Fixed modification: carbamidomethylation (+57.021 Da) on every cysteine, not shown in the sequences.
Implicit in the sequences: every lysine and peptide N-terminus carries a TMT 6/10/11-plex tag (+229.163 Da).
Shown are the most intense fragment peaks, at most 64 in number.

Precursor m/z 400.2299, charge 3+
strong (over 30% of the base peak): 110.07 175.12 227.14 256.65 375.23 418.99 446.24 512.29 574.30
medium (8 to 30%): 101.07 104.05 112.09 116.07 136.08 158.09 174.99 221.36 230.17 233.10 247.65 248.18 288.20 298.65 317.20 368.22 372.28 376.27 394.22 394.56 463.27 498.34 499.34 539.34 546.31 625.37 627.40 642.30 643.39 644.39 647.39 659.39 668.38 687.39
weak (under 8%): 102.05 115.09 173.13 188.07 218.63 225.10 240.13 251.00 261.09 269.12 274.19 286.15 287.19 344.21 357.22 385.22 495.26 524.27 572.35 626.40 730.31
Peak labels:
101.07	imm(Q)
102.05	imm(E)
110.07	imm(H)
112.09	imm(R-NH3)
158.09	y1-NH3
175.12	y1
225.10	internal HS
230.17	whole tag
247.65	y4-H2O++
256.65	y4++
288.20	y2
317.20	b1
357.22	y3-H2O
375.23	y3
394.22	precursor-H2O+++
394.56	precursor-NH3+++
446.24	b2
495.26	y4-NH3
512.29	y4
546.31	a3
574.30	b3
625.37	y5
659.39	a4
687.39	b4
Ranking:
1. SEQIHSLR, probability 0.99
Mass error: +0.8 ppm | Backbone bonds with an ion: 7 of 7 | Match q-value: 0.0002 | Protein: Ferrous iron transport protein A (DQK91_19655, A0A6P1ZES1) | Protein's organism: Oceanidesulfovibrio marinus | Order taken from the database: none

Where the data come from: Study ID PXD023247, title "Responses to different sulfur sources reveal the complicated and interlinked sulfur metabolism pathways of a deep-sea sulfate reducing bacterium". In terms of species, the sample is from Oceanidesulfovibrio marinus. Sample details: run type: fraction series; strain: CS1; material: cells. Proteins were digested with trypsin. The measurements used Q Exactive Plus as the mass spectrometer and HCD for fragmentation.